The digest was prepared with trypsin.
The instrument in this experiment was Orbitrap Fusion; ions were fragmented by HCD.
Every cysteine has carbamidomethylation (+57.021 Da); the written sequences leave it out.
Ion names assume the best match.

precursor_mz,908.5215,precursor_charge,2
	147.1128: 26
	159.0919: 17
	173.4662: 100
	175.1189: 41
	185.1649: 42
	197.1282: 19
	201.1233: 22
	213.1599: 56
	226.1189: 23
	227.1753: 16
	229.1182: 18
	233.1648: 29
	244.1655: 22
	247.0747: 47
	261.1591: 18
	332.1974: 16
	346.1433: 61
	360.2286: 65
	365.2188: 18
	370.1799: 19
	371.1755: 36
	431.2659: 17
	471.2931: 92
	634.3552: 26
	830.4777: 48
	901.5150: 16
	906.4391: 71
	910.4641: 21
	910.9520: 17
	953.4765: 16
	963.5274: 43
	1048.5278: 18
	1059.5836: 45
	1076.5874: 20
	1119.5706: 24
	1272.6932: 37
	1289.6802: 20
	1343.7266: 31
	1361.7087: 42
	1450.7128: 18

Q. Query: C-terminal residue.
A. That is lysine (K).

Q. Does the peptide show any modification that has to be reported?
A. None to report.

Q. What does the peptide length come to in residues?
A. 18 amino acid residues.

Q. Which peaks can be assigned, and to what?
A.
m/z 147.1128: y1
m/z 471.2931: y4
m/z 634.3552: y5
m/z 830.4777: y7
m/z 901.5150: y8
m/z 1059.5836: y10
m/z 1272.6932: y13
m/z 1343.7266: y14
m/z 227.1753: b2
m/z 360.2286: int. LFV
m/z 431.2659: int. LFVA

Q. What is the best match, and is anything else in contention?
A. ILFVAGGVGTAPVYPQVK [confident]